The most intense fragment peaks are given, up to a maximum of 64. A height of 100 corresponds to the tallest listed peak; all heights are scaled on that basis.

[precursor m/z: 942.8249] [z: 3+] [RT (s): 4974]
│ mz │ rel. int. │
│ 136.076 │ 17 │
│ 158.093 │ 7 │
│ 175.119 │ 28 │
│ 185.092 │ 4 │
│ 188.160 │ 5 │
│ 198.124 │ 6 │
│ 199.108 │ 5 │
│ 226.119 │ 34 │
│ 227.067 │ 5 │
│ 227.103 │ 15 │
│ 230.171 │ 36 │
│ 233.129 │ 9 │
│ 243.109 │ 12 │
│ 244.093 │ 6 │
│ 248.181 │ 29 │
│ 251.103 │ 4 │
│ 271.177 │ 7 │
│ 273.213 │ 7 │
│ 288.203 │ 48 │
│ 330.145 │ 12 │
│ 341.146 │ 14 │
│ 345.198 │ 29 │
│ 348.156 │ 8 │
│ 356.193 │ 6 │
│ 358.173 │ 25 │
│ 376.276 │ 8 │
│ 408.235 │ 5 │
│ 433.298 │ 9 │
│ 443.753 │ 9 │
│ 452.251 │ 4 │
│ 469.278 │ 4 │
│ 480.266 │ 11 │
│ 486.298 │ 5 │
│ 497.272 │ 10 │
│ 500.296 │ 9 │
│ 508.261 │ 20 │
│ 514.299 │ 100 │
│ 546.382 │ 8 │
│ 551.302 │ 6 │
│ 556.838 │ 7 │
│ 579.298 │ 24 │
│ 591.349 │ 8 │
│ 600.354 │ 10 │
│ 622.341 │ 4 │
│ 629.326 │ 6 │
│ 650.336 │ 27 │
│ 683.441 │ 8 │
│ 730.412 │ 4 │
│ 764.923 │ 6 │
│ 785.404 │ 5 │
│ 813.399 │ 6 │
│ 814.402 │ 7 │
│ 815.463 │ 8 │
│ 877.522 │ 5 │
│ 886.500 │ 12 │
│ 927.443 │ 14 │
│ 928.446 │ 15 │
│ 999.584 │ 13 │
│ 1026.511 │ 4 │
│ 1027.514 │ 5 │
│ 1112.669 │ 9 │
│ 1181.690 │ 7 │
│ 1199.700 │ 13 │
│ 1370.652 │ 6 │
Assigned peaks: 136.076 imm Y | 230.171 intact tag | 243.109 y2-H2O | 244.093 y2-NH3 | 330.145 internal-SPY-H2O | 341.146 y3-NH3 | 348.156 internal-SPY | 358.173 y3 | 408.235 b5^2 | 443.753 b6^2 | 500.296 b7^2 | 556.838 b8^2 | 591.349 b9-H2O^2 | 600.354 b9^2 | 730.412 b11^2 | 764.923 b12-H2O^2 | 815.463 b5 | 886.500 b6 | 999.584 b7 | 1112.669 b8 | 1181.690 b9-H2O | 1199.700 b9
Matches:
- (tmt)-HYTIAALLSPYSYSTTAVVSNPQN | 90%
Modifications: a TMT 6/10/11-plex tag on the N-terminus; Calculated monoisotopic mass: 2825.4439 Da; Precursor error: +3.2 ppm; Share of listed intensity explained: 30%; Bonds covered: 7 of 23; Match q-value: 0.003; Observed mass: 2825.453 Da
Probable co-eluting peptide: (tmt)-DYAAYNVLDDPELR (2+, m/z 941.97): 175.119 y1 | 288.203 y2 | 508.261 b2 | 514.299 y4 | 579.298 b3 | 629.326 y5 | 650.336 b4 | 813.399 b5 | 927.443 b6 | 1026.511 b7

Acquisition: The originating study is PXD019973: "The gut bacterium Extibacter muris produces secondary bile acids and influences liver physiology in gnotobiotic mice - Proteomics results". The material is from Mus musculus. The sample: material: liver. The protein sample was treated with trypsin for digestion. The mass spectrometer was Q Exactive HF.